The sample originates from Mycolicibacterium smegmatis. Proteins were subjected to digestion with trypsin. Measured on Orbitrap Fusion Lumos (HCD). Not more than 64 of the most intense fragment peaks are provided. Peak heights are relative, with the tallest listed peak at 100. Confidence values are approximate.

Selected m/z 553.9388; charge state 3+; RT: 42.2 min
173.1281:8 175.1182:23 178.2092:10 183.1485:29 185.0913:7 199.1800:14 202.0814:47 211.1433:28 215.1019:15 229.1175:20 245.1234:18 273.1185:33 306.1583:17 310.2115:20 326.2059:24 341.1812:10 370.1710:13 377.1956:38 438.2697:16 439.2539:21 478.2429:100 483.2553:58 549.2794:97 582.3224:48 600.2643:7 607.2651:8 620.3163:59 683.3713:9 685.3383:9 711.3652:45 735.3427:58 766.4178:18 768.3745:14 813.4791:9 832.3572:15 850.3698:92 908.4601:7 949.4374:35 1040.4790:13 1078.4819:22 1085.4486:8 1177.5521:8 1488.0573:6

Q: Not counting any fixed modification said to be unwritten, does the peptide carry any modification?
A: Modifications to report: none.

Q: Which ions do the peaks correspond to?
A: y4 478.24 | y5 549.28 | y8 850.37 | y6 620.32 | b6 483.26 | y7 735.34 | b7 582.32 | b3 202.08 | b8 711.37 | y3 377.20 | y9 949.44 | b4 273.12 | internal-PI-CO 183.15 | internal-PI 211.14 | y1 175.12 | y10 1078.48 | internal-PIVE 439.25 | internal-VE 229.12 | internal-PIV 310.21 | a4 245.12 | y2 306.16 | internal-VD 215.10 | y8-H2O 832.36 | b11 1040.48 | b5 370.17 | y13-H2O^2 685.34 | a8 683.37 | y11 1177.55

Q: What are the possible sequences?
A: SGGAPIVEVDDAATAMR
Certainty: firm, 99%

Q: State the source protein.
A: Fatty acid synthase (MSMEI_4637, I7GCU8), residues 1027 to 1043.

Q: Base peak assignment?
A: The peak at m/z 478.2429 comes from y4, that is, the last 4 residues (TAMR), charge 1+.

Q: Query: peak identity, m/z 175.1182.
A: m/z 175.1182 = y1; the last residue (R), charge 1+.

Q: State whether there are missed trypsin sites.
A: No, none.